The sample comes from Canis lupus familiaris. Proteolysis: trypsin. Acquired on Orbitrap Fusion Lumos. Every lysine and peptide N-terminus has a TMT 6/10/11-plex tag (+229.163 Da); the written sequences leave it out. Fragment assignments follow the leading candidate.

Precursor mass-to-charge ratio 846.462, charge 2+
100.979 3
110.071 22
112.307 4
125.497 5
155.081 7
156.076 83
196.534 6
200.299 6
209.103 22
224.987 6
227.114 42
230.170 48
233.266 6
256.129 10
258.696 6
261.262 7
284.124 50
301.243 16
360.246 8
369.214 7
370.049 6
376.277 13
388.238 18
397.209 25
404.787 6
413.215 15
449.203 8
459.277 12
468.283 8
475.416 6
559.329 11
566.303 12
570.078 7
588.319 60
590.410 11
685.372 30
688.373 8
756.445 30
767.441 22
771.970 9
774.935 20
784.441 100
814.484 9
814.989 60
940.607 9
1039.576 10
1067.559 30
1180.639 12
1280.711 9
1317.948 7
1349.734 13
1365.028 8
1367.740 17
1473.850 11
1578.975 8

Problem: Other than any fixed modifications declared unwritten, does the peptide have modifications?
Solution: Modifications to report: none.

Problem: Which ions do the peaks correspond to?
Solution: imm(H) at 110.071 | internal-PG at 155.081 | y1 at 156.076 | y2-18 at 209.103 | y2 at 227.114 | intact tag at 230.170 | internal-PGE at 284.124 | a2 at 360.246 | b2 at 388.238 | internal-AEPV at 397.209 | y4 at 413.215 | b3 at 459.277 | b4 at 588.319 | b5 at 685.372 | a6 at 756.445 | b6 at 784.441 | b9 at 1067.559 | b10 at 1180.639

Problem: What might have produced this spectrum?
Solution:
#1 GTAEPVPGELVSVAH - secure

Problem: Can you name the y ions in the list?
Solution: y1, y2 and y4.

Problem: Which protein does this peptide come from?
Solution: Polysaccharide biosynthesis domain-containing protein (A0A8P0TPT7), residues 38 to 52 (not unique: other genes encoding it, 5).